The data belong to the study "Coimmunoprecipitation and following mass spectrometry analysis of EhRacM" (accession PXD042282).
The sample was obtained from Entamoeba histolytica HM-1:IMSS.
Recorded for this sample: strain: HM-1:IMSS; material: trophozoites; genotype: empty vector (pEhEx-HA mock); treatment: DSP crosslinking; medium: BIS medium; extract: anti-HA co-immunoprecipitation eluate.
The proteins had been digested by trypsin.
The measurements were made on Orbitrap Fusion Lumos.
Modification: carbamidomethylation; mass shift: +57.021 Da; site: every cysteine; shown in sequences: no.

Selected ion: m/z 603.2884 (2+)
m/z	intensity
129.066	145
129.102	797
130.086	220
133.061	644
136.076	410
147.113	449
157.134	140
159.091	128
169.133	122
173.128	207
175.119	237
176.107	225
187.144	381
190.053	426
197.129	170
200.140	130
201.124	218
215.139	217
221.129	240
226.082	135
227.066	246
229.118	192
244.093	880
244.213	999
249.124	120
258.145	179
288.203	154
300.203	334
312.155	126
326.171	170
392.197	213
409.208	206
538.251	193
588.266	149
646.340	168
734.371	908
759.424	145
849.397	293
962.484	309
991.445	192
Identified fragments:
147.113: y1 +K
409.208: y3 +FD
538.251: y4 +E
734.371: y6 +PV
849.397: y7 +D
962.484: y8 +L
244.093: b2 +DQ
129.102: y1-H2O
130.086: y1-NH3
226.082: b2-H2O
227.066: b2-NH3
312.155: int. DPV
326.171: int. LDP
588.266: int. PVEFD
Match: DQLDPVEFDK
Posterior probability: 0.99
Not ruled out: none found
Modified residues: none | Calculated mass: 1204.5612 Da | Mass error: +0.9 ppm | Measured neutral mass: 1204.562 Da | Residues whose order the peaks leave open: D1-Q2, P5-V6, F8-D9